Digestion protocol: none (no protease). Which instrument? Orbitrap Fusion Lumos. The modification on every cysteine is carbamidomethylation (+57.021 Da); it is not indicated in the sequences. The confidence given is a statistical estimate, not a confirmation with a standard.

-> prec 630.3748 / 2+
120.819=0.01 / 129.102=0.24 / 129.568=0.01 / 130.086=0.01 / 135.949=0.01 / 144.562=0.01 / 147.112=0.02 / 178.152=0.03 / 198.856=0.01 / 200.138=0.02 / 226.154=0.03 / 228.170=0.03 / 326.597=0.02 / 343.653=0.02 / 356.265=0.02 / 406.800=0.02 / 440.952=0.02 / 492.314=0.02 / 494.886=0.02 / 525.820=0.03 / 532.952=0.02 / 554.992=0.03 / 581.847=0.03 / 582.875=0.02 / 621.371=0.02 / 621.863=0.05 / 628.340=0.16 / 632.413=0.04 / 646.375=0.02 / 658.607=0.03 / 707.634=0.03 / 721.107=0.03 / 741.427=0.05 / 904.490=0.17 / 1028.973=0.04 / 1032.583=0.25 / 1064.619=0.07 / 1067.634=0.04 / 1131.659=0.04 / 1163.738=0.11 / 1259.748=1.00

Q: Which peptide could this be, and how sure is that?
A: KVKYLPQQQK, 99%

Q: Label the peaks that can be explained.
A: 1259.748 is parent+; 1032.583 is y8+; 129.102 is y1-H2O+; 904.490 is y7+; 628.340 is y5+; 621.863 is parent-NH3++; 741.427 is y6+; 632.413 is b5+; 1131.659 is y9+; 228.170 is b2+; 147.112 is y1+; 621.371 is parent-H2O++; 356.265 is b3+; 130.086 is y1-NH3+

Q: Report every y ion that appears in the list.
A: y1, y5, y6, y7, y8 and y9.

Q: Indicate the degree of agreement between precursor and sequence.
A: The error is -3.7 ppm, given a calculated m/z of 630.3772.

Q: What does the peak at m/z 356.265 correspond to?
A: The peak at m/z 356.265 is b3+: the first 3 residues (KVK), charge 1+.

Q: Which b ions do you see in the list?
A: b2, b3 and b5.